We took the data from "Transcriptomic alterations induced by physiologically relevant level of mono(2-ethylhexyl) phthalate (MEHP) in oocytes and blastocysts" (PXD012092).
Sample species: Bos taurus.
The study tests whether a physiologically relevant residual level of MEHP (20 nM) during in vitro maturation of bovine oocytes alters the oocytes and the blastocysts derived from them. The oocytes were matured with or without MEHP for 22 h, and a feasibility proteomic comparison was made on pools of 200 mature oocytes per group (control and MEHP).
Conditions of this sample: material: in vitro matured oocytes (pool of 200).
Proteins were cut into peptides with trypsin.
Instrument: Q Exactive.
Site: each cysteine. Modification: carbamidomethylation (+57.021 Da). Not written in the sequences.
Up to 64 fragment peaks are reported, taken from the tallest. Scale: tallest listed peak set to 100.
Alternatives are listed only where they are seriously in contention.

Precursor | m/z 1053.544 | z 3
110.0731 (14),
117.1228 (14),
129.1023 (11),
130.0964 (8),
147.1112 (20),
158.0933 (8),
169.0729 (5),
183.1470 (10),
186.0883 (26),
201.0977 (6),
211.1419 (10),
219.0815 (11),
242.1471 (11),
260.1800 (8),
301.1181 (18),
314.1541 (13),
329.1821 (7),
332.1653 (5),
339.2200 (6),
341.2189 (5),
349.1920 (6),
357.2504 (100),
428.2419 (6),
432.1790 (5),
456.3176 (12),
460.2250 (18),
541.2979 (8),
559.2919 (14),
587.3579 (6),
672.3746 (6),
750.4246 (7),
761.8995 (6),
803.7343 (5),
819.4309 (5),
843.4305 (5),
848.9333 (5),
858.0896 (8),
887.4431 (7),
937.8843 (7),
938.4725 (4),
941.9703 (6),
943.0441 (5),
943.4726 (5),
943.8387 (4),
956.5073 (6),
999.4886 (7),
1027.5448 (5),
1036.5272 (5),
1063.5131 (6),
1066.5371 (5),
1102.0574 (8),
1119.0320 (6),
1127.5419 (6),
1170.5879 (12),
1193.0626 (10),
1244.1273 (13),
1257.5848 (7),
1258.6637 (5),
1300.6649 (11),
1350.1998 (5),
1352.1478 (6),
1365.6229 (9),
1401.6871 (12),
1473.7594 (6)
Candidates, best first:
* MSIQVLFHATGVTHYSQGNSHLYMVPLK | 0.99
PTMs: none
Molecular formula: C143H220N38O39S2
Calculated mass: 3157.5841 Da
Intensity explained: 64%
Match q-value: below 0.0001
Protein match: Zona pellucida sperm-binding protein 2 (ZP2, Q9BH10)
Location: 211-238
Protein's organism: Bos taurus
Neutral mass: 3157.610 Da
Residues the ladder does not order: M1-S2, T10-T13, S16-Q17, G18-L22, P26-L27
Peaks accounted for: 147.1112 [y1] | 357.2504 [y3] | 456.3176 [y4] | 587.3579 [y5] | 750.4246 [y6] | 1258.6637 [y11] | 1473.7594 [y13] | 887.4431 [y15 2+] | 1066.5371 [y19 2+] | 1102.0574 [y20 2+] | 1170.5879 [y21 2+] | 1244.1273 [y22 2+] | 1300.6649 [y23 2+] | 1350.1998 [y24 2+] | 219.0815 [b2] | 332.1653 [b3] | 460.2250 [b4] | 559.2919 [b5] | 672.3746 [b6] | 956.5073 [b8] | 1027.5448 [b9] | 761.8995 [b14 2+] | 843.4305 [b15 2+] | 1352.1478 [b24 2+] | 1401.6871 [b25 2+] | 129.1023 [y1-H2O] | 314.1541 [b3-H2O] | 941.9703 [b17-H2O 2+] | 158.0933 [int(QG-CO)] | 186.0883 [int(QG)] | 329.1821 [int(SIQ)] | 341.2189 [int(IQV)] | 110.0731 [Imm-H]